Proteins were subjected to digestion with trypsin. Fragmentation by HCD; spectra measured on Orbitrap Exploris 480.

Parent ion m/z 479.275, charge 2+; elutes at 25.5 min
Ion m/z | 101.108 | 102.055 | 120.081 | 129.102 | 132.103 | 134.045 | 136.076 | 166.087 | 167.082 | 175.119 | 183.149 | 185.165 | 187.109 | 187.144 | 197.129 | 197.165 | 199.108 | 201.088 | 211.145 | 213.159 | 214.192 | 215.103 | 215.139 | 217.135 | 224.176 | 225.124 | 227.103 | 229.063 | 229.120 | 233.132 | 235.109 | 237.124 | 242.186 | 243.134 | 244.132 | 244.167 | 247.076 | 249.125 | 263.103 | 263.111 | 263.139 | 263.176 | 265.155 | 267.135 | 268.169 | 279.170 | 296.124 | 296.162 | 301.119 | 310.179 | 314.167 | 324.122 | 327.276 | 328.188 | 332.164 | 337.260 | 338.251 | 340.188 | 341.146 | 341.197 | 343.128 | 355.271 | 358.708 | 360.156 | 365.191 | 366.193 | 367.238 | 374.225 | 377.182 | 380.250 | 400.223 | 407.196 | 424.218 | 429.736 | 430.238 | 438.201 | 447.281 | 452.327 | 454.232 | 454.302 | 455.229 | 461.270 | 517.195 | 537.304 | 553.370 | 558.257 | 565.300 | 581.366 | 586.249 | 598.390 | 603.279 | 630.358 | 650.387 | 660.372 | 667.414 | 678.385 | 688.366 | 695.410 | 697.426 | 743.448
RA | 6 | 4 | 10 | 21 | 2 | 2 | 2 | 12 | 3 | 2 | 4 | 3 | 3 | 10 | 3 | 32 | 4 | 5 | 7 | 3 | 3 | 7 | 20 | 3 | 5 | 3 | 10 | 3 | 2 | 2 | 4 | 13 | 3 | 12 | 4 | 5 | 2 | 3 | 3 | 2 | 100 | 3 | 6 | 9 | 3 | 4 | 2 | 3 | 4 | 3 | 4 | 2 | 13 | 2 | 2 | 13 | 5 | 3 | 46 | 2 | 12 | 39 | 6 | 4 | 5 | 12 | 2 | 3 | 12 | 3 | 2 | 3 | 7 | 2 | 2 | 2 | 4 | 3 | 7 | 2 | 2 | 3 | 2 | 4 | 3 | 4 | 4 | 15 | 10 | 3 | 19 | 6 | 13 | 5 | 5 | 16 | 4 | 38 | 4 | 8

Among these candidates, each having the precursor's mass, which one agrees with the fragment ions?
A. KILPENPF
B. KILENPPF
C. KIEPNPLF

KILPENPF, choice A.

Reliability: 0.99
Peak annotations: a1 = 101.108, immonium E = 102.055, immonium F = 120.081, y1 = 166.087, internal-LP-CO = 183.149, internal-PE-CO = 199.108, internal-LP = 211.145, a2 = 214.192, b2-H2O = 224.176, internal-PE = 227.103, b2 = 242.186, y2 = 263.139, a3 = 327.276, b3-H2O = 337.260, internal-LPE = 340.188, internal-PEN = 341.146, b3 = 355.271, y3-NH3 = 360.156, y3 = 377.182, internal-PENP = 438.201, b4 = 452.327, internal-LPEN = 454.232, a5 = 553.370, b5 = 581.366, y5-NH3 = 586.249, y5 = 603.279, a6 = 667.414, b6-NH3 = 678.385, b6 = 695.410